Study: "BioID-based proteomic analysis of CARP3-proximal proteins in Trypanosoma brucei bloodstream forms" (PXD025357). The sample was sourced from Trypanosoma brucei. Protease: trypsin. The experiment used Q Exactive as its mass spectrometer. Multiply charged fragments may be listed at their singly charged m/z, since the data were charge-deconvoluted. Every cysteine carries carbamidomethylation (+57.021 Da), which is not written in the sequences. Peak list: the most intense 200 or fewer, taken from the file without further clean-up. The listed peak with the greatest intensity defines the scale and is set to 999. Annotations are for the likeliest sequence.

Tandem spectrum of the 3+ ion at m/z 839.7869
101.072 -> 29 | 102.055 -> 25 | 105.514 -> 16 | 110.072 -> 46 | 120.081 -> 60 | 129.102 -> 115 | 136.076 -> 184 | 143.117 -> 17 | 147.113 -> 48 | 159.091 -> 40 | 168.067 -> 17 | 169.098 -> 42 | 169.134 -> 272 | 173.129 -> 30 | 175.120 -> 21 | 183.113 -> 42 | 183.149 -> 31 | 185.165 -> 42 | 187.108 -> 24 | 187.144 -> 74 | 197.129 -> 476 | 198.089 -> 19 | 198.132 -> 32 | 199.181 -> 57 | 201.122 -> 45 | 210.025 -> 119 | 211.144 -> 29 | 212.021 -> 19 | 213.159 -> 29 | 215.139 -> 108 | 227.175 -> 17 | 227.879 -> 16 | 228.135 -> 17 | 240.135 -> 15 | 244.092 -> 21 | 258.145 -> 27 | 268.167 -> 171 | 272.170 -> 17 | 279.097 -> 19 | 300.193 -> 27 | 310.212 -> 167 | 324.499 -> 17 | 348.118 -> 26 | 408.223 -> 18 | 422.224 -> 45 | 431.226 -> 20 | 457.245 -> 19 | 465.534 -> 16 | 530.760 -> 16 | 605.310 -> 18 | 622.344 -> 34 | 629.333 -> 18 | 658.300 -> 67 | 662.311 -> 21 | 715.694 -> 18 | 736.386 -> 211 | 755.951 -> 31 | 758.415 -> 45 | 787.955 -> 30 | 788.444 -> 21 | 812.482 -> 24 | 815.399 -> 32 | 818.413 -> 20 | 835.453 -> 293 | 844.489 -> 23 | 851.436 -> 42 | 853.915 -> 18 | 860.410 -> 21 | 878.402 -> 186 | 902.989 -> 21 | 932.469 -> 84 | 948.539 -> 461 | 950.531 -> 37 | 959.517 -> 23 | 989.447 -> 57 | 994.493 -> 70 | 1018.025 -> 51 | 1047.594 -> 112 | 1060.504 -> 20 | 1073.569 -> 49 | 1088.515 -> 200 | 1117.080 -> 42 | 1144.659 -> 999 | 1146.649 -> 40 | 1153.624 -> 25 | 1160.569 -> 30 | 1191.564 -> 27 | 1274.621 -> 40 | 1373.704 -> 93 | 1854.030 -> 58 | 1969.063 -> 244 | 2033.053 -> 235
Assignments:
102.055: imm. E
129.102: y1-H2O
136.076: imm. Y
147.113: y1
169.098: internal AP
173.129: internal SL-CO
183.113: internal SL-H2O
183.149: internal PI-CO
185.165: internal VL-CO
187.144: a2
197.129: b2-H2O
198.132: b2-H2O iso1
201.122: internal SL
211.144: internal PI
213.159: internal VL
215.139: b2
240.135: internal KE-H2O
258.145: internal KE
268.167: b3-H2O
310.212: internal PVL
422.224: y4
431.226: internal PIGY
605.310: y6-NH3
622.344: y6
736.386: y7
835.453: y8
844.489: b8
948.539: y9
1047.594: y10
1144.659: y11
1274.621: b12
1373.704: b13
Peptide call: ITAPIGYKEGDEVPVLVNSLTSSK
Confidence: good, 90%
Formula: C112H185N27O38
Precursor mass error: +0.6 ppm
Intensity explained: 58%
Cleavages seen: 11 of 23
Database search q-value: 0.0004
Source protein: Transmembrane 9 superfamily member (Tb04.5E12.360, Q580D7)
Observed mass: 2516.339 Da
Residues the ladder does not order: I1-T2, A3-K8, E9-E12, S19-L20, T21-S23